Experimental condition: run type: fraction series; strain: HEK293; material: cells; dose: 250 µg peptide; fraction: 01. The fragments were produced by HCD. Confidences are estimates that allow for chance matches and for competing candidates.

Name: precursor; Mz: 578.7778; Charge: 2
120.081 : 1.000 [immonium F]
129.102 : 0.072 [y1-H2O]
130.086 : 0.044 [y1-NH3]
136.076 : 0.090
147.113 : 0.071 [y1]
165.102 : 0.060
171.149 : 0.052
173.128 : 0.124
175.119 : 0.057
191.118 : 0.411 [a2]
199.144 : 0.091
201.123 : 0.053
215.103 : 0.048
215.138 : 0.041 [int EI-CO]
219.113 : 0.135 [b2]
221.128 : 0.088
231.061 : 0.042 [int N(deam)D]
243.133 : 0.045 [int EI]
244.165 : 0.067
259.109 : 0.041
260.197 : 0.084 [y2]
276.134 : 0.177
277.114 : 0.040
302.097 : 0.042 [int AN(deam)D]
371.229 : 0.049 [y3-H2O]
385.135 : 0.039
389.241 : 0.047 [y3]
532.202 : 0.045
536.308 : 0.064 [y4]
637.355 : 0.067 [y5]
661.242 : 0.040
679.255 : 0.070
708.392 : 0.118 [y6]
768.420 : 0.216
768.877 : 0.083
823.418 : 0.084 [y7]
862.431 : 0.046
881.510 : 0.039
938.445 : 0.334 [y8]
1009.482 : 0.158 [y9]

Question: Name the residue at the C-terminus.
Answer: Lysine [K].

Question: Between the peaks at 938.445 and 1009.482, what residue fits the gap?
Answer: The residue matching the gap of 71.037 is alanine (A), residue mass 71.037.

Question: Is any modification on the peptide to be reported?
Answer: Reportable modification: yes; deamidation on N3.

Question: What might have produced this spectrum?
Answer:
- FAN(deam)DATFEIK | confident, 99%

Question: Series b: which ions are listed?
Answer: b2.

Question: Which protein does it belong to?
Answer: Pyruvate dehydrogenase E1 component subunit alpha, somatic form, mitochondrial (PDHA1, P08559), residues 30 to 39.

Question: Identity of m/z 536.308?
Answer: m/z 536.308: y4, the last 4 residues (FEIK), charge 1+.